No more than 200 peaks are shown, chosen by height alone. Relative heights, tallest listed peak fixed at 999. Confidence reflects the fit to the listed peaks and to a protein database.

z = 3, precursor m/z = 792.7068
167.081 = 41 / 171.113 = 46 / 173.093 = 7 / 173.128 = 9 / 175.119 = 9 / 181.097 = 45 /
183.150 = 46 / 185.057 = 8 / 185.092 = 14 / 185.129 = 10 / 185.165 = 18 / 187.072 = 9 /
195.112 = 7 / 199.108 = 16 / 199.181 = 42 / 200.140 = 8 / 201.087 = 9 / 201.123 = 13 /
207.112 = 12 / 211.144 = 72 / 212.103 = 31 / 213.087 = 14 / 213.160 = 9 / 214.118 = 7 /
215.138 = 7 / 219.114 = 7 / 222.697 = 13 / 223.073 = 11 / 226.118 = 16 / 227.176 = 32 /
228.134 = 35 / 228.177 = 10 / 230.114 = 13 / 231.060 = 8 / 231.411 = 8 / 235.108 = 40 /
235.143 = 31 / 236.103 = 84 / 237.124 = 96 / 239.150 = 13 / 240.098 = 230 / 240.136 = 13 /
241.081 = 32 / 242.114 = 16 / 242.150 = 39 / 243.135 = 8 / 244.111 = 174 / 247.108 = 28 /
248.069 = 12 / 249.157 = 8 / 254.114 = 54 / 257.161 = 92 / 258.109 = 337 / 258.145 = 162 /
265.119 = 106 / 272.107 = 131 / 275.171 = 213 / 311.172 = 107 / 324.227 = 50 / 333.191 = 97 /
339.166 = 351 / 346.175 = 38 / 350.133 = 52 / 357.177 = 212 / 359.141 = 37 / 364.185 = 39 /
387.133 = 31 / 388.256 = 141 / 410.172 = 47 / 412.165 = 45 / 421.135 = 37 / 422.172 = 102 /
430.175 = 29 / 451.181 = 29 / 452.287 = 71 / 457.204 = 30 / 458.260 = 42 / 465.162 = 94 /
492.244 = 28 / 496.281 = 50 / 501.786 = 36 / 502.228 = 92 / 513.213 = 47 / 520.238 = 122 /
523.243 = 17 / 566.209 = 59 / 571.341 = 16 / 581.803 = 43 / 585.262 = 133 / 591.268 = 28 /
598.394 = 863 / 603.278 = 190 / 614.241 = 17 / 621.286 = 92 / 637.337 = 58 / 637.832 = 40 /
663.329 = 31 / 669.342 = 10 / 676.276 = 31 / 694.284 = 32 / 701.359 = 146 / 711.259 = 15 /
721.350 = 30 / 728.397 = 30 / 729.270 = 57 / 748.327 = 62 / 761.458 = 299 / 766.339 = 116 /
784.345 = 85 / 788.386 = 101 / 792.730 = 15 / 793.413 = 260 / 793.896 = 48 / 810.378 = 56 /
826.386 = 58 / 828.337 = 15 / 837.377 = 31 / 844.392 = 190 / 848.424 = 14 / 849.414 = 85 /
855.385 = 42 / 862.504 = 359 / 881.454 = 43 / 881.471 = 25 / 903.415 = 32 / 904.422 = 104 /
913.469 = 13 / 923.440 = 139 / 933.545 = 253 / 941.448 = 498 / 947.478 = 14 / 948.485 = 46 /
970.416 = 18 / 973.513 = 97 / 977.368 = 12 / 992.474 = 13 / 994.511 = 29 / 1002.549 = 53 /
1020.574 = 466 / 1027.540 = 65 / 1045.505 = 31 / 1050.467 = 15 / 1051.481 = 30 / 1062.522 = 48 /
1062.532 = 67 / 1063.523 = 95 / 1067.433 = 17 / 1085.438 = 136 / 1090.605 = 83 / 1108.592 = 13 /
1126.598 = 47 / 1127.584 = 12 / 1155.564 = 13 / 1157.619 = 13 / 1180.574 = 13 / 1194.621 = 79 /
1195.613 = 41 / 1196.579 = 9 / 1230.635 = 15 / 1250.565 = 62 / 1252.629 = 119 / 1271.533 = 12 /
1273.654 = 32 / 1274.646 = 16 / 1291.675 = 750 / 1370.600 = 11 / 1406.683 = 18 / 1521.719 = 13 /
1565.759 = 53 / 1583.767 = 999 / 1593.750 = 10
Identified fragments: y2 +QK (275.17) | y3 +I (388.26) | y5 +PL (598.39) | y6 +Y (761.46) | y7 +T (862.50) | y8 +A (933.55) | y9 +S (1020.57) | y10 +C[Propionamide] (1194.62) | y11 +P (1291.68) | y13 +DD (1521.72) | b2 +EQ (258.11) | b3 +V (357.18) | b4 +Y (520.24) | b5 +T (621.29) | b6 +Y (784.35) | b7 +A (855.39) | b8 +D (970.42) | b9 +D (1085.44) | y2-H2O (257.16) | y2-NH3 (258.15) | y9-H2O^2 (501.79) | y11-H2O (1273.65) | y11-H2O^2 (637.34) | b2-H2O (240.10) | b2-NH3 (241.08) | b3-H2O (339.17) | b4-H2O (502.23) | b5-H2O (603.28) | b6-H2O (766.34) | b7-H2O (837.38) | b9-H2O (1067.43) | a2 (230.11) | a4 (492.24) | internal AT (173.09) | internal PL-CO (183.15) | internal DP-CO (185.09) | internal AD (187.07) | internal LI-CO (199.18) | internal QV-CO (200.14) | internal YA-CO (207.11) | internal PL (211.14) | internal DP (213.09) | internal LI (227.18) | internal QV (228.13) | internal DD (231.06) | internal YA (235.11) | internal YT-CO (237.12) | internal IQ (242.15) | internal PC[Propionamide]-CO (244.11) | internal YT-H2O (247.11) | internal YT (265.12) | internal PC[Propionamide] (272.11) | internal PLI (324.23) | internal VYT-H2O (346.18) | internal YAD (350.13) | internal PC[Propionamide]S (359.14) | internal VYT (364.19) | internal DPC[Propionamide] (387.13) | internal PC[Propionamide]SA (430.18) | internal TYAD (451.18) | internal PLIQ (452.29) | internal YADD (465.16) | internal PC[Propionamide]SATY (694.28) | internal LI+i (228.18)
Top hit: EQVYTYADDPC[Propionamide]SATYPLIQK (probable)
Modified residues: propionamide on C11 | Calculated monoisotopic mass: 2375.0991 Da | Explained intensity: 56% | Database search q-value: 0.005 | Neutral mass: 2375.099 Da | Stretches of unproven order: E1-Q2, P16-L17, Q19-K20

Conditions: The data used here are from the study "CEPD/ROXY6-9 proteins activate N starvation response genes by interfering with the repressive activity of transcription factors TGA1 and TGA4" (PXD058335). The sample derives from Arabidopsis thaliana. Experimental condition: strain: Col-0; material: root; treatment: biotin 150 µM, 1 h; extract: streptavidin pull-down of biotinylated proteins. Protein cleavage by trypsin. The spectra were recorded on Q Exactive HF. Where isotope peaks gave a fragment's charge, it was converted to its singly charged m/z.